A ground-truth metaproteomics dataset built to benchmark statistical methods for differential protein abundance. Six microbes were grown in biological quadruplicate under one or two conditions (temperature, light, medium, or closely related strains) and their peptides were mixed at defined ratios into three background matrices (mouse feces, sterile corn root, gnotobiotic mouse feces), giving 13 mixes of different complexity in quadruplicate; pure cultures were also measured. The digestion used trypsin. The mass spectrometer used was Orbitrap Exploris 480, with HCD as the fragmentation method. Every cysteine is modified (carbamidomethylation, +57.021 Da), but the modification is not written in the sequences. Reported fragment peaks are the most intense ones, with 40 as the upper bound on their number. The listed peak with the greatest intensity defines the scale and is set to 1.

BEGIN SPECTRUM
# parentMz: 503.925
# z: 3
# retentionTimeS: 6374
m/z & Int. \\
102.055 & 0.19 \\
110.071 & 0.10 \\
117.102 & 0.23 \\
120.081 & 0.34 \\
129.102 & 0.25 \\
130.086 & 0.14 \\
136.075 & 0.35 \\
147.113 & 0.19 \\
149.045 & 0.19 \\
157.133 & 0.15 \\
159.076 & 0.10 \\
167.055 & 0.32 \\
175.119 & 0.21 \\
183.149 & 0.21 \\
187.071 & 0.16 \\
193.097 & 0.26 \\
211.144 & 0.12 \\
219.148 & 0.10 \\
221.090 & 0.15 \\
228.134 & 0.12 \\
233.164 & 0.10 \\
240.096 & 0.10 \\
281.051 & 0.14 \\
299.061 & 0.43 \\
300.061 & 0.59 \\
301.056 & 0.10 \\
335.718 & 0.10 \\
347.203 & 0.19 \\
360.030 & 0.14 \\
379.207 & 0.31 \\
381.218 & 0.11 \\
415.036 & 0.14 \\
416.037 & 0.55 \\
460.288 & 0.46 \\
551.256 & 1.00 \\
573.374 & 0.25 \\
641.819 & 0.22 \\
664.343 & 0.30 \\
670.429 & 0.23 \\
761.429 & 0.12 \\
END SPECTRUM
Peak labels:
ion	m/z
immonium E	102.055
immonium F	120.081
immonium Y	136.075
y1	175.119
a2	193.097
b2	221.090
y3	379.207
y5	551.256
y6	664.343
Putative peptide: YGIVGVGEAIGDGFR
Est. probability: 90%
Other contenders: n/a
Modifications: none | Calculated mass: 1508.7623 Da | Bonds covered: 5 of 14 | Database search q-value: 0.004 | Precursor neutral mass: 1508.753 Da